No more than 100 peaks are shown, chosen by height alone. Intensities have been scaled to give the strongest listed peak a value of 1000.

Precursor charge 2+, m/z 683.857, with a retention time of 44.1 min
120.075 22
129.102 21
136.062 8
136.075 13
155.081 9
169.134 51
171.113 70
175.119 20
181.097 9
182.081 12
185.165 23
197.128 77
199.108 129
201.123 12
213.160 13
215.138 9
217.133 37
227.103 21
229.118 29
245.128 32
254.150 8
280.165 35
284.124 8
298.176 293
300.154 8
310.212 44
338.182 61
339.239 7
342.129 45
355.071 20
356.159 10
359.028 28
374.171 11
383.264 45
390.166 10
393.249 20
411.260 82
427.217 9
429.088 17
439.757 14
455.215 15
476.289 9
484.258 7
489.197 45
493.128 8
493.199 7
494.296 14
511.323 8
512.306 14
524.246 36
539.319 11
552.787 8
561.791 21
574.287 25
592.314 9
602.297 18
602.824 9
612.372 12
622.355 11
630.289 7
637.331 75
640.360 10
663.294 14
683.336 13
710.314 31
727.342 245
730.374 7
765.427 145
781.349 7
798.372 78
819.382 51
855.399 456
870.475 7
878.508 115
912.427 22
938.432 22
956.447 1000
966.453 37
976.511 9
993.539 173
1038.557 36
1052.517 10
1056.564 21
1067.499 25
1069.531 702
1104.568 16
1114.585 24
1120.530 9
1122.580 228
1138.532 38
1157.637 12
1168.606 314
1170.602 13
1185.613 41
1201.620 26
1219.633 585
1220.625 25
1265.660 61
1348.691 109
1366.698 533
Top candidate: FPEDIKIRDAY (prob. 99%)
Modified residues: none
Calculated monoisotopic mass: 1365.6929 Da
Intensity explained: 37%
Cleavages seen: 9 of 10
From protein: ADP-ribosylation factor-binding protein GGA2 (GGA2, Q9UJY4)
Protein's organism: Homo sapiens
Neutral mass: 1365.699 Da
Identified fragments: immonium Y at 136.08 | y1 at 182.08 | a2 at 217.13 | b2 at 245.13 | internal-PED at 342.13 | b3-H2O at 356.16 | b3 at 374.17 | y7++ at 439.76 | internal-PEDI at 455.22 | b4 at 489.20 | y4 at 524.25 | y9-H2O++ at 552.79 | y9++ at 561.79 | y5 at 637.33 | b6 at 730.37 | y6 at 765.43 | y7 at 878.51 | y8-NH3 at 976.51 | y8 at 993.54 | y9-H2O at 1104.57 | b9 at 1114.59 | y9 at 1122.58 | a10 at 1157.64 | b10-NH3 at 1168.61 | b10 at 1185.61 | y10-H2O at 1201.62 | y10 at 1219.63 | parent at 1366.70

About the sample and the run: The sample was taken from Homo sapiens. Conditions of this sample: strain: C1R.B*35:01; material: B-lymphoblastoid cells; genotype: transfected with HLA-B*35:01; treatment: uninfected; extract: HLA class I peptides immunopurified with W6/32 antibody; fraction: pool 9. Which protease was used? None; the peptides were measured undigested. Spectra from Q Exactive.